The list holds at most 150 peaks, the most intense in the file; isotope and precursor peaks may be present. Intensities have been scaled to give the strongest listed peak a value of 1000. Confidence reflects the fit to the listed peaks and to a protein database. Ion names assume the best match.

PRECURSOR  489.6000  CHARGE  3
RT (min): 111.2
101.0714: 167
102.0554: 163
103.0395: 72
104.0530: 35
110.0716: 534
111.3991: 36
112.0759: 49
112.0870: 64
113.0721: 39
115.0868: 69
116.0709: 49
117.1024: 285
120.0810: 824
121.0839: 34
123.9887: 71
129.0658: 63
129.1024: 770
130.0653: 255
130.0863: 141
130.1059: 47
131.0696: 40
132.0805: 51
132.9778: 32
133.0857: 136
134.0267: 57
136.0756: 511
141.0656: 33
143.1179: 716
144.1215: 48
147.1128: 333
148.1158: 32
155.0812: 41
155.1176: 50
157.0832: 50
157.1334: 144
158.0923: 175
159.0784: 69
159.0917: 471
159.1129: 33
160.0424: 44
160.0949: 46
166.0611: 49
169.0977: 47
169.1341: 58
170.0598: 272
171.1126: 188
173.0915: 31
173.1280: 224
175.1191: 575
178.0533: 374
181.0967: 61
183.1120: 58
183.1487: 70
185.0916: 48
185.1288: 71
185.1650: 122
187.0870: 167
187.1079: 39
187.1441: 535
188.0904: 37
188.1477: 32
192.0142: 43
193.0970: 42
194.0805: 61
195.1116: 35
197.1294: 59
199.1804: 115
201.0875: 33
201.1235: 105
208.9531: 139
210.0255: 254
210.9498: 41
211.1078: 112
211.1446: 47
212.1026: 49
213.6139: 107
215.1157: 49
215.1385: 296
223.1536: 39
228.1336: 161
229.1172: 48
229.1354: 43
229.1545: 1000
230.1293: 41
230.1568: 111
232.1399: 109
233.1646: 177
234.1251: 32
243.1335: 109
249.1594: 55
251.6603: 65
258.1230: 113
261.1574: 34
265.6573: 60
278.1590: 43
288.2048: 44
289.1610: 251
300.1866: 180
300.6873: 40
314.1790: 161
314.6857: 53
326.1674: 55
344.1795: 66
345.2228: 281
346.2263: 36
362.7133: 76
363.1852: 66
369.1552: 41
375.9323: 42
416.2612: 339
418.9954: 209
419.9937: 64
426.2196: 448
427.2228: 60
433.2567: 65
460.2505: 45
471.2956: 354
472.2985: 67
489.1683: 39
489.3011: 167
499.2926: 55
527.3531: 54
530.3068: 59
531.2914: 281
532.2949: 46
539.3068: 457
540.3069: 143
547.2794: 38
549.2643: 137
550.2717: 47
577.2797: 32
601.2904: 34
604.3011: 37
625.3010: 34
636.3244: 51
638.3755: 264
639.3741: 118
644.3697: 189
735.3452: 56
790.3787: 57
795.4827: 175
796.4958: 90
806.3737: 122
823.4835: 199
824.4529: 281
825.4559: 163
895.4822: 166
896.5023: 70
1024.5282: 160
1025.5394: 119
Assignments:
y1: 175.1191
y2: 232.1399
y3: 289.1610
y4: 426.2196
y4(2+): 213.6139
y5: 539.3068
y6: 638.3755
y7: 824.4529
y8: 895.4822
y9: 1024.5282
b2: 228.1336
y1-NH3: 158.0923
y2-NH3: 215.1157
b2-NH3: 211.1078
int. TLE-H2O: 326.1674
int. TLE: 344.1795
Imm-Q: 101.0714
Imm-E: 102.0554
Imm-H: 110.0716
Imm-R-NH3: 112.0870
Imm-W: 159.0917
Imm-W 13C: 160.0949
b2 13C: 229.1354
y4 13C: 427.2228
y5 13C: 540.3069
y6 13C: 639.3741
y7 13C: 825.4559
y9 13C: 1025.5394
Peptide call: VQTLEAWVIHGGR picked at isotope +1
Certainty: probable, 90%
Alternatives: none
PTMs: none; Monoisotopic mass: 1464.7837 Da; Matched intensity: 27%; Measured neutral mass: 1465.778 Da (M+1 peak); Stretches of unproven order: V1-Q2, T3-L4

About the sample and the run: The sample comes from Homo sapiens. Sample conditions: material: peripheral blood mononuclear cells; treatment: inflammatory stimulation plus dexamethasone; extract: cytoplasmic proteins. The proteins were cleaved with trypsin. Fragmentation used: HCD.